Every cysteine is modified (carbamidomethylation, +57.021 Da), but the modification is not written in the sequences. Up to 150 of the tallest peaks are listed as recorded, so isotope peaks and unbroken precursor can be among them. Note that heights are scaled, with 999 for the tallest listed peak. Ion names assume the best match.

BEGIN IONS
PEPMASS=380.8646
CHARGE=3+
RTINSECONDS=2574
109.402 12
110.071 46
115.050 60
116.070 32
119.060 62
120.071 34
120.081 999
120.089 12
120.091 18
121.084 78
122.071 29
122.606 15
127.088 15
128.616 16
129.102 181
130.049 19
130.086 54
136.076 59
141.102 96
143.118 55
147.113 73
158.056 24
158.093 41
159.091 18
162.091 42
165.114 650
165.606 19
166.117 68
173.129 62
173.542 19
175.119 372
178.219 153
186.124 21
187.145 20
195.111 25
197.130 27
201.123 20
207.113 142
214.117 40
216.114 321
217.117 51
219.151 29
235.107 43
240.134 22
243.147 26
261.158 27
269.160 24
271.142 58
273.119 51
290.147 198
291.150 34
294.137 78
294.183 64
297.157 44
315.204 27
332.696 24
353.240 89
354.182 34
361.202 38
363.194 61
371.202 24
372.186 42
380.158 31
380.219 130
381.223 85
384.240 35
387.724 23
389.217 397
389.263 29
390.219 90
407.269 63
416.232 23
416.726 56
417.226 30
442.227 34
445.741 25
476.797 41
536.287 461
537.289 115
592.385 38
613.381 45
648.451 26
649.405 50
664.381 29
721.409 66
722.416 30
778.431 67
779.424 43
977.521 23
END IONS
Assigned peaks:
| m/z | ion |
|---|---|
| 175.119 | y1 |
| 290.147 | y2 |
| 389.217 | y3 |
| 195.111 | y3^2+ |
| 536.287 | y4 |
| 778.431 | y5 |
| 235.107 | b2 |
| 158.093 | y1-NH3 |
| 273.119 | y2-NH3 |
| 371.202 | y3-H2O |
| 372.186 | y3-NH3 |
| 207.113 | a2 |
| 120.081 | F immonium |
| 121.084 | F immonium iso1 |
| 291.150 | y2 iso1 |
| 390.219 | y3 iso1 |
| 537.289 | y4 iso1 |
Top hit: FSQK[GG]FVDR
P(correct): 0.99
Competing matches: none
Intensity explained: 44%
Cleavages seen: 6 of 7
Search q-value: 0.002
From protein: Double-strand break repair protein MRE11 (MRE11, P49959)
Taxon: Homo sapiens
Precursor neutral mass: 1139.572 Da
Stretches of unproven order: F1-S2

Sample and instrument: The analysed material came from Homo sapiens. Proteolysis was carried out with trypsin. The fragmentation method was HCD, and the measurements were made on Orbitrap Fusion Lumos.